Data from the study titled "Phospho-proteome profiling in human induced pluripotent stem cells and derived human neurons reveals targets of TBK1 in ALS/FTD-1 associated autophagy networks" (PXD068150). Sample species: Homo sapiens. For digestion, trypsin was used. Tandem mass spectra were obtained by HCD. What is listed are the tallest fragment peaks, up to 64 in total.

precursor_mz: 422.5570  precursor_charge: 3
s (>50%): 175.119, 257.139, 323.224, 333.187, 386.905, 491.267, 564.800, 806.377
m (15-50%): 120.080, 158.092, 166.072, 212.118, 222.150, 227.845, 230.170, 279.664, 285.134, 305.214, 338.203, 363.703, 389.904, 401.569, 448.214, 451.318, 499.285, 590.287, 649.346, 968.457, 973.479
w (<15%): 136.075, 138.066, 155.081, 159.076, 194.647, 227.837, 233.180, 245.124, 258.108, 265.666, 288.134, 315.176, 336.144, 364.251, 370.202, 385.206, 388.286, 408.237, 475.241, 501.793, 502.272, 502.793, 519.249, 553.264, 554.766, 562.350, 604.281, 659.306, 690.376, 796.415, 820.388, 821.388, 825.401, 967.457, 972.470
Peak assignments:
* 175.119 = y1+ +R
* 333.187 = y3+ +AS
* 448.214 = y4+ +D
* 519.249 = y5+ +A
* 590.287 = y6+ +A
* 158.092 = y1-NH3+
* 245.124 = y2-NH3+
* 315.176 = y3-H2O+
* 659.306 = y7-H2O+
* 806.377 = y8-H2O+
* 258.108 = int AAD
* 120.080 = imm F
* 305.214 = tag ion
Top hit: [+304.2071]-HFSAADASR
P(correct): 0.99
Could also be: none found
Modifications: a TMTpro tag on the N-terminus; Molecular formula: C48[13C]7H85N15[15N]2O17; Theoretical neutral mass: 1264.6485 Da; Precursor error: +0.5 ppm; Share of listed intensity explained: 29%; Bond coverage: 5 of 8; Protein: Ubiquitin-like protein 4A (UBL4A, P11441); Location: 106-114; Species: Homo sapiens; Residues the ladder does not order: H1-S3, A7-S8